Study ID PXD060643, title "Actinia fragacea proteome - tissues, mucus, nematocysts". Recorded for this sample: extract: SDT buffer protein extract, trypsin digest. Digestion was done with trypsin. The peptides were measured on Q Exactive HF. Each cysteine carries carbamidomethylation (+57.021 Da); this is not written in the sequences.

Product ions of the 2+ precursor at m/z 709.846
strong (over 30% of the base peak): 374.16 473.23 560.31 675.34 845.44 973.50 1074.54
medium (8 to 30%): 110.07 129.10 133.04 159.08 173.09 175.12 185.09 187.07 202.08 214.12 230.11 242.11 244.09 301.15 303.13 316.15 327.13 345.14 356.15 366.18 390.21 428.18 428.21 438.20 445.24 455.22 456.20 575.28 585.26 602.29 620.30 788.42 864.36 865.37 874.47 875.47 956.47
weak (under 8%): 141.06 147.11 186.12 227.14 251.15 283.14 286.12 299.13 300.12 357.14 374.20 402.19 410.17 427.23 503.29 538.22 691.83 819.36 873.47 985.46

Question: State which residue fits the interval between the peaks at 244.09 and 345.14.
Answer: A difference of 101.05 is observed; it matches threonine (T), residue mass 101.05.

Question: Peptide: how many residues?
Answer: Residue count: 14.

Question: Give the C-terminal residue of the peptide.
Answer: R = arginine.

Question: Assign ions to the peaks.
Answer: y(1) 175.12, y(3) 390.21, y(4) 503.29, y(5) 560.31, y(6) 675.34, y(7) 788.42, y(8) 845.44, y(9) 973.50, y(10) 1074.54, b(2) 187.07, b(3) 244.09, b(4) 345.14, y(9)-NH3 956.47, b(4)-H2O 327.13, b(5)-H2O 428.18, a(2) 159.08, internal TQ 230.11

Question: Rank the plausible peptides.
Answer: GEGTTQGLDGLSQR
Probability correct: 99%

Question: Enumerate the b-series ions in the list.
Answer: b2, b3 and b4.

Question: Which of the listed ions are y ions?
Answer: y1, y3, y4, y5, y6, y7, y8, y9 and y10.

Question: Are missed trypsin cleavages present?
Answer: None.